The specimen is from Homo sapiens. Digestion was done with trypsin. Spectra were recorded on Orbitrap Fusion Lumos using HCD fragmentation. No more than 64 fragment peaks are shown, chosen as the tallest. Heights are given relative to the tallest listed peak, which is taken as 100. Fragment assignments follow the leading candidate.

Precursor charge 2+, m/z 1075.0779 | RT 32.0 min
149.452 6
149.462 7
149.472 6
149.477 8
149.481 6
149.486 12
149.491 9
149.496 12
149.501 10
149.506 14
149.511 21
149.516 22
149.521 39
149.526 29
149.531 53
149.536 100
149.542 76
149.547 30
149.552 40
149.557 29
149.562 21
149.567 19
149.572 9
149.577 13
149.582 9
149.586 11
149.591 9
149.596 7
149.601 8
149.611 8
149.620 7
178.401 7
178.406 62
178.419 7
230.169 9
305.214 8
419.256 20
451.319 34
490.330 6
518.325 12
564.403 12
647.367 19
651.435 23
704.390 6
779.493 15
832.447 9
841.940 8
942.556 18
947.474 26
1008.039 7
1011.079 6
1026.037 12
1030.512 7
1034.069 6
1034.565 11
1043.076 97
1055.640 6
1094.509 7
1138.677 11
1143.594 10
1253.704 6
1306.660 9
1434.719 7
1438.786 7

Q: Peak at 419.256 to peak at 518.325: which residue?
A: A difference of 99.069 is observed; it matches valine (V), residue mass 99.068.

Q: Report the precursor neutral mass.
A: 2148.141 Da, i.e. (m/z − 1.00728) × 2.

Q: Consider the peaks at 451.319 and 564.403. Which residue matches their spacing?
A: It works out to 113.084, which fits leucine or isoleucine (L/I) (residue mass 113.084).

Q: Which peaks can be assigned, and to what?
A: 451.319 [y1] | 564.403 [y2] | 651.435 [y3] | 779.493 [y4] | 942.556 [y5] | 1055.640 [y6] | 419.256 [b1] | 518.325 [b2] | 647.367 [b3] | 704.390 [b4] | 832.447 [b5] | 947.474 [b6] | 1094.509 [b7] | 1138.677 [y7-CH4SO] | 1253.704 [y8-CH4SO] | 1438.786 [y10-CH4SO] | 1030.512 [b7-CH4SO] | 1143.594 [b8-CH4SO] | 1306.660 [b9-CH4SO] | 1434.719 [b10-CH4SO] | 490.330 [a2] | 1043.076 [parent-CH4SO²⁺] | 305.214 [whole tag]

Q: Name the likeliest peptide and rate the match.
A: {"[+304.2071]-NVEGQDM[+15.9949]LYQSLK[+304.2071]": 0.99}

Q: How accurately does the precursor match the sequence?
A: Error in ppm: +1.4 (calculated m/z 1075.0764).

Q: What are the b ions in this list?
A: b1, b2, b3, b4, b5, b6 and b7.

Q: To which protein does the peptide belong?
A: AP-1 complex subunit beta-1 (AP1B1, Q10567), residues 889 to 901 (other genes whose proteins hold it: 1).

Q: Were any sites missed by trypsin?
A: It has none.